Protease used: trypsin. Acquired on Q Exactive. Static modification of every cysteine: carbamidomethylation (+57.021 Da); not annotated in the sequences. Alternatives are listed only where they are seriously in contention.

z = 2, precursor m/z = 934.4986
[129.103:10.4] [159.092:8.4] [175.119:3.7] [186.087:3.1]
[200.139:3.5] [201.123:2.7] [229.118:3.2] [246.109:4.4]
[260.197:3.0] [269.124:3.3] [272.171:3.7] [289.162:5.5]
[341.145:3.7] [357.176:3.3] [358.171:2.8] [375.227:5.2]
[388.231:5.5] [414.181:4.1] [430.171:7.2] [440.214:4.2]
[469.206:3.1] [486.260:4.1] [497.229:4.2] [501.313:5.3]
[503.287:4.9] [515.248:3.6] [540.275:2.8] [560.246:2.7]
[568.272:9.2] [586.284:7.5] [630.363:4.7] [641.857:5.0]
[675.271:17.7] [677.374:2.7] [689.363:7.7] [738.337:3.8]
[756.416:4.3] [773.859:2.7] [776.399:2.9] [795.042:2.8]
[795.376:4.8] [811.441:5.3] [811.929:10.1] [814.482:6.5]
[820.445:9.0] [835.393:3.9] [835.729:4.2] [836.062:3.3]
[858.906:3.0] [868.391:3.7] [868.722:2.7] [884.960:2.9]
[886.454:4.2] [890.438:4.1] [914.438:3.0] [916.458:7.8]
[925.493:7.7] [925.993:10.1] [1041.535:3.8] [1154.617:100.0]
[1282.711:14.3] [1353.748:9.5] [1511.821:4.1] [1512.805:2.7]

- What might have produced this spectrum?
  - VEQGTAKPNEAIEIVGGR [99%]

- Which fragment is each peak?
  175.119 is y1+, 186.087 is internal-QG, 200.139 is internal-AK, 201.123 is a2+, 229.118 is b2+, 289.162 is y3+, 341.145 is internal-PNE, 357.176 is b3+, 358.171 is internal-QGTA, 388.231 is y4+, 497.229 is b5-H2O+, 501.313 is y5+, 515.248 is b5+, 568.272 is b6-H2O+, 586.284 is b6+, 630.363 is y6+, 641.857 is y12++, 677.374 is y13++, 756.416 is y15++, 811.441 is b8+, 811.929 is y16-NH3++, 814.482 is y8+, 820.445 is y16++, 884.960 is y17++, 925.493 is p-H2O++, 925.993 is p-NH3++, 1154.617 is y11+, 1282.711 is y12+, 1353.748 is y13+, 1511.821 is y15+

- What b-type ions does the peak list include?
  b2, b3, b5, b6 and b8.

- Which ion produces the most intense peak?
  m/z 1154.617 corresponds to y11+, i.e. the last 11 residues (PNEAIEIVGGR), charge 1+.

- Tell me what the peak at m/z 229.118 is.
  m/z 229.118 is assigned as b2+, that is, the first 2 residues (VE), charge 1+.

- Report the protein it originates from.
  Elongation factor Tu (TGGT1_262380, A0A125YIN4), residues 387 to 404.